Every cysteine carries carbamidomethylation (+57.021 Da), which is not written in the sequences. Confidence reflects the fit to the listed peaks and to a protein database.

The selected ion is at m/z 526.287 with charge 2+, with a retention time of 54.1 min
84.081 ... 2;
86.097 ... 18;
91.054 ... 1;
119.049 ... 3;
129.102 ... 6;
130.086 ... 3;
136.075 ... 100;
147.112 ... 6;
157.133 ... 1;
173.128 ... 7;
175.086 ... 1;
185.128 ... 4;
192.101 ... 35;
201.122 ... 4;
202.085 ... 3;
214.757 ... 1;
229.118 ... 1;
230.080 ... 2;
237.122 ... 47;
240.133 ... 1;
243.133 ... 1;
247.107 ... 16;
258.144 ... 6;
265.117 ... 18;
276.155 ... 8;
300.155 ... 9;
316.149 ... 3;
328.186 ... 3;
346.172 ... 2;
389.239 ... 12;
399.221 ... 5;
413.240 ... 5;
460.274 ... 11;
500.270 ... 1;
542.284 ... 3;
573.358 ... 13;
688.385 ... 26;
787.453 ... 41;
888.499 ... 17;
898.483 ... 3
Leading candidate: YTVDLALEK - 0.99
Modified residues: none
Matched intensity: 88%
From protein: 60S ribosomal protein L27 (100114558, A0A7M7G4V9)
Residues: 85-93
Taxon: Nasonia vitripennis
Order not fixed by the main ion series: none
Labelled peaks:
84.081 ... 2 imm(K-NH3);
86.097 ... 18 imm(L/I);
91.054 ... 1 ?;
119.049 ... 3 ?;
129.102 ... 6 y1-H2O;
130.086 ... 3 y1-NH3;
136.075 ... 100 imm(Y);
147.112 ... 6 y1;
157.133 ... 1 internal LA-CO;
173.128 ... 7 internal TV-CO;
175.086 ... 1 ?;
185.128 ... 4 internal LA;
192.101 ... 35 ?;
201.122 ... 4 internal TV;
202.085 ... 3 ?;
214.757 ... 1 ?;
229.118 ... 1 internal DL;
230.080 ... 2 ?;
237.122 ... 47 a2;
240.133 ... 1 ?;
243.133 ... 1 internal LE;
247.107 ... 16 b2-H2O;
258.144 ... 6 y2-H2O;
265.117 ... 18 b2;
276.155 ... 8 y2;
300.155 ... 9 internal DLA;
316.149 ... 3 internal TVD;
328.186 ... 3 internal VDL;
346.172 ... 2 b3-H2O;
389.239 ... 12 y3;
399.221 ... 5 internal VDLA;
413.240 ... 5 internal DLAL;
460.274 ... 11 y4;
500.270 ... 1 ?;
542.284 ... 3 ?;
573.358 ... 13 y5;
688.385 ... 26 y6;
787.453 ... 41 y7;
888.499 ... 17 y8;
898.483 ... 3 ?

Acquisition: The sample analysed here came from Nasonia vitripennis. Protein digestion was performed with trypsin. Data acquired on Q Exactive HF.